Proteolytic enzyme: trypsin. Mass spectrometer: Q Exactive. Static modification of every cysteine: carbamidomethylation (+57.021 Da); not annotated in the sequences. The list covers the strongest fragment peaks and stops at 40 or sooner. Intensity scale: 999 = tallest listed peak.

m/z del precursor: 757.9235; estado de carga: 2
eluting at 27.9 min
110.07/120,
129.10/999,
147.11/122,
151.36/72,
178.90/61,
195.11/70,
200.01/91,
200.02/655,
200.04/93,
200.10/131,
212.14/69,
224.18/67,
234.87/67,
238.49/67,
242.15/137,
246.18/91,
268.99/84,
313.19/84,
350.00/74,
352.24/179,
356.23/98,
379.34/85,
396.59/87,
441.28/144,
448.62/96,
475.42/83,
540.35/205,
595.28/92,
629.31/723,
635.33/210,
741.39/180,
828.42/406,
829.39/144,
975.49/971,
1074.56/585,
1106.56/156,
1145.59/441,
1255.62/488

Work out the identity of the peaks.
{"147.11": "y1", "246.18": "y2", "741.39": "y6", "828.42": "y7", "975.49": "y8", "1074.56": "y9", "1145.59": "y10", "441.28": "b4", "540.35": "b5", "635.33": "b11++", "129.10": "y1-H2O", "356.23": "y3-H2O", "224.18": "b2-H2O", "352.24": "b3-H2O", "200.10": "internal QA", "242.15": "internal LQ", "313.19": "internal LQA", "110.07": "imm(H)"}

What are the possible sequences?
KLQAVFSHTEQVK
Certainty: very high

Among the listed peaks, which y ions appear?
y1, y2, y6, y7, y8, y9 and y10.